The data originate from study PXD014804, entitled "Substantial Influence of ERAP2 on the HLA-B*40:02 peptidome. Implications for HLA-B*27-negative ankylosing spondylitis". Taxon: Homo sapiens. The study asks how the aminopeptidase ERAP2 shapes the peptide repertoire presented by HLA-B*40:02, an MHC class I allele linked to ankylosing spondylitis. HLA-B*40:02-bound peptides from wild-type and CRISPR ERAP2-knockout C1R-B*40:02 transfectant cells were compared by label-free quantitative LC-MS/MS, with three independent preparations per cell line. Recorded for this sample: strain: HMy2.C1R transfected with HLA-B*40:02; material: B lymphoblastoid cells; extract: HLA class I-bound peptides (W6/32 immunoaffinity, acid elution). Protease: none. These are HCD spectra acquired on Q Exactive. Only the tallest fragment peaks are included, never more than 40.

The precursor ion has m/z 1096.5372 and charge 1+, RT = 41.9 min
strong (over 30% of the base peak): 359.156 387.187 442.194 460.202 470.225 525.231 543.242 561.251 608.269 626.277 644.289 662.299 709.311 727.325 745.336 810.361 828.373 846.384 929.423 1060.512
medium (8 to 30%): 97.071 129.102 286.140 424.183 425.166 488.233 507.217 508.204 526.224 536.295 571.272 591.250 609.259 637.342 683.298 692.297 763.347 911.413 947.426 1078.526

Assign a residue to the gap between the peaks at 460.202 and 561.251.
The two peaks differ by 101.049; this matches threonine (T), residue mass 101.048.

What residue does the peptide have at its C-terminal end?
Leucine or isoleucine (L/I)

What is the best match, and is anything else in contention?
GEATTTTTTTL (almost certain, 99%)

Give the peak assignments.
{"359.156": "b4", "442.194": "b5-H2O", "460.202": "b5", "536.295": "y5", "543.242": "b6-H2O", "561.251": "b6", "637.342": "y6", "644.289": "b7-H2O", "662.299": "b7", "745.336": "b8-H2O", "763.347": "b8", "846.384": "b9-H2O", "947.426": "b10-H2O", "1078.526": "p-H2O"}

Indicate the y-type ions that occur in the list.
y5 and y6.